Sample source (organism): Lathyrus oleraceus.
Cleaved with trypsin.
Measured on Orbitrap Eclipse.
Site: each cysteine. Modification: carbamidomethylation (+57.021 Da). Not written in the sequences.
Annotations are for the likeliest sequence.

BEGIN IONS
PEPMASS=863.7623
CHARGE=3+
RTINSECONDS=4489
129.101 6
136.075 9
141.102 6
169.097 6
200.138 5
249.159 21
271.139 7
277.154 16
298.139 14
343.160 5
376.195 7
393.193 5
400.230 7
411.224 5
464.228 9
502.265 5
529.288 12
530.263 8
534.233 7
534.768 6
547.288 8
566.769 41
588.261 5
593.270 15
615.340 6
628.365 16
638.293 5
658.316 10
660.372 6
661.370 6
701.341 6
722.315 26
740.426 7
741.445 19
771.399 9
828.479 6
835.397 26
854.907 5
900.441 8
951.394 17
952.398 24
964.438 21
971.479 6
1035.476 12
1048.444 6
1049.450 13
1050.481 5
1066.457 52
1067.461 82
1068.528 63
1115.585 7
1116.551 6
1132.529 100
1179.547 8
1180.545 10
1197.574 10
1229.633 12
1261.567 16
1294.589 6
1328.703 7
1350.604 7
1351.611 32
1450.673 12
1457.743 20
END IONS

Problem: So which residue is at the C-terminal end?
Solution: R = arginine.

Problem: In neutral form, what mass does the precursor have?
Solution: Take the m/z, subtract 1.00728, multiply what remains by 3, and you get 2588.265 Da.

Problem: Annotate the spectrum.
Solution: y3 = 393.193, y4 = 464.228, y5 = 593.270, y6 = 722.315, y7 = 835.397, y8 = 964.438, y9 = 1035.476, y10 = 1132.529, y10++ = 566.769, y11 = 1261.567, b2 = 200.138, b6 = 628.365, b7 = 741.445, b8 = 828.479, b11 = 1115.585, b12 = 1229.633, b13 = 1328.703, b14 = 1457.743, y4-CH4SO = 400.230, y6-CH4SO = 658.316, y7-CH4SO = 771.399, y8-CH4SO = 900.441, y9-CH4SO = 971.479, y10-CH4SO = 1068.528, y10-CH4SO++ = 534.768, y11-CH4SO = 1197.574, b3-NH3 = 298.139, PA-CO internal = 141.102, PA internal = 169.097, ENV internal = 343.160, PAEL internal = 411.224

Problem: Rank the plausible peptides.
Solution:
1. AKDTIVLSTGENVEPAELEEAAM(ox)R 0.99

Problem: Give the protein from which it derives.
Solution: Acyl-activating enzyme 16 (KIW84_071919, A0A9D4ZWQ7, Pisum sativum), residues 576 to 599.

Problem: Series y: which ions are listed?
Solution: y3, y4, y5, y6, y7, y8, y9, y10 and y11.

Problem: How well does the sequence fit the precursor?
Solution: The m/z should be 863.7619 in theory, so the error is +0.4 ppm.